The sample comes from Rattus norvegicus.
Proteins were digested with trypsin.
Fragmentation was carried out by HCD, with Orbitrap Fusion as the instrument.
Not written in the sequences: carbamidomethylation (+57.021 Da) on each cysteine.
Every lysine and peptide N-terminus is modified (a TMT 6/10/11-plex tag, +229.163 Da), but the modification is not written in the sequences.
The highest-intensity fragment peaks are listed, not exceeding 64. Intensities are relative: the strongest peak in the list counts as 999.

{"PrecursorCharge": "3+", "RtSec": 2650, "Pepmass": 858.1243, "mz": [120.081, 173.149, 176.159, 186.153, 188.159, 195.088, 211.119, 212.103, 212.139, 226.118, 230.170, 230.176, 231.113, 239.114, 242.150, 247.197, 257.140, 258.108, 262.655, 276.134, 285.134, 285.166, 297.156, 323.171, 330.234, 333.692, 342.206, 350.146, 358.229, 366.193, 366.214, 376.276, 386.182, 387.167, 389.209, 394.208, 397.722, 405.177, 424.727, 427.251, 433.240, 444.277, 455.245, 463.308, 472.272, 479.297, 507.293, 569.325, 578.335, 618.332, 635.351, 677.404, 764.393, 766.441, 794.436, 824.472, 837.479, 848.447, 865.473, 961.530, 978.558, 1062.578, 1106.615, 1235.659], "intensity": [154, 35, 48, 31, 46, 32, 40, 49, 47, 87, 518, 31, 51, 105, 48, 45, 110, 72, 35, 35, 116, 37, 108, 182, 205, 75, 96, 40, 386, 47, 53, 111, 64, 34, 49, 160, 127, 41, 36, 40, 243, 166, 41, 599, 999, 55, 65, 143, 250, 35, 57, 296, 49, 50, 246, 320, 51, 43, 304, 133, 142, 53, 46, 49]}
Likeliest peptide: QNPPQALQEFQTHFVDSK, 99%
Calculated monoisotopic mass: 2571.3487 Da
Precursor mass error: +0.9 ppm
Bonds covered: 15 of 17
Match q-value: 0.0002
Neutral mass: 2571.351 Da
Stretches of unproven order: P4-Q5, F10-Q11
Fragment matches:
* 120.081 = F immonium
* 211.119 = int(TH-CO)
* 212.103 = int(NP)
* 226.118 = int(PQ)
* 230.170 = tag ion
* 239.114 = int(TH)
* 242.150 = int(LQ)
* 257.140 = int(HF-CO)
* 258.108 = int(QE)
* 276.134 = int(FQ)
* 285.134 = int(HF)
* 297.156 = int(PQA)
* 323.171 = int(PPQ)
* 330.234 = a1+
* 358.229 = b1+
* 376.276 = y1+
* 386.182 = int(THF)
* 387.167 = int(QEF-H2O)
* 394.208 = int(PPQA)
* 405.177 = int(QEF)
* 444.277 = a2+
* 455.245 = b2-NH3+
* 463.308 = y2+
* 472.272 = b2+
* 507.293 = int(PPQAL)
* 569.325 = b3+
* 578.335 = y3+
* 635.351 = int(PPQALQ)
* 677.404 = y4+
* 766.441 = a5+
* 794.436 = b5+
* 824.472 = y5+
* 837.479 = a6+
* 848.447 = b6-NH3+
* 865.473 = b6+
* 961.530 = y6+
* 978.558 = b7+
* 1062.578 = y7+
* 1106.615 = b8+
* 1235.659 = b9+